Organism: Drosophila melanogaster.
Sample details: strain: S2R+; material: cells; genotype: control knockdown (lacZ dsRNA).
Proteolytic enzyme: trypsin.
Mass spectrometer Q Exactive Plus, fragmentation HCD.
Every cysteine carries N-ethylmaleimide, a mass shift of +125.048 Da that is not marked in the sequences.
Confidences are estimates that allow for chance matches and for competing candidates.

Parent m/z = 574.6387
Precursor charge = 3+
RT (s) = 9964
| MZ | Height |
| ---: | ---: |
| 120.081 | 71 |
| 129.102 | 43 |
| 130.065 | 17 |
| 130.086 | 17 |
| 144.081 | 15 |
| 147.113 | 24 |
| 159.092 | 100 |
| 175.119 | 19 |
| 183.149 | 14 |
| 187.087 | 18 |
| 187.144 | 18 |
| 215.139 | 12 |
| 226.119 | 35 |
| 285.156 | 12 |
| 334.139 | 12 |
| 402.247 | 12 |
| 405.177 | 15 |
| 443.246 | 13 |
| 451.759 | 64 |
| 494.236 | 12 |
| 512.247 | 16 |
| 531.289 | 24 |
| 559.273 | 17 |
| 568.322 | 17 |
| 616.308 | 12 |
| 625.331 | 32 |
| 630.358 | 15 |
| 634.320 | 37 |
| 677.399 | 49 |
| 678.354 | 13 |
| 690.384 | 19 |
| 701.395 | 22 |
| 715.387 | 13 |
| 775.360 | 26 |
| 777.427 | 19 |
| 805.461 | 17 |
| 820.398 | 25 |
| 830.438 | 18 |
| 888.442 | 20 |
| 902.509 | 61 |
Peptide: TKDFAAWPQFVNAVK
How sure: 90%
Other possibilities: none in contention
Mods: none; Elemental formula: C82H120N20O21; Calculated monoisotopic mass: 1720.8937 Da; Precursor error: +0.3 ppm; Intensity explained: 60%; Cleavages seen: 5 of 14; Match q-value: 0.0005; Measured neutral mass: 1720.894 Da
Annotated peaks: 159.09 is Imm-W; 120.08 is Imm-F; 451.76 is y8++; 902.51 is y8; 677.40 is y6; 129.10 is y1-H2O; 634.32 is b6; 226.12 is int PQ; 820.40 is b7; 147.11 is y1; 805.46 is y7; 130.09 is y1-NH3; 405.18 is int DFAA; 443.25 is y8-NH3++; 334.14 is int DFA; 285.16 is int VNA; 616.31 is b6-H2O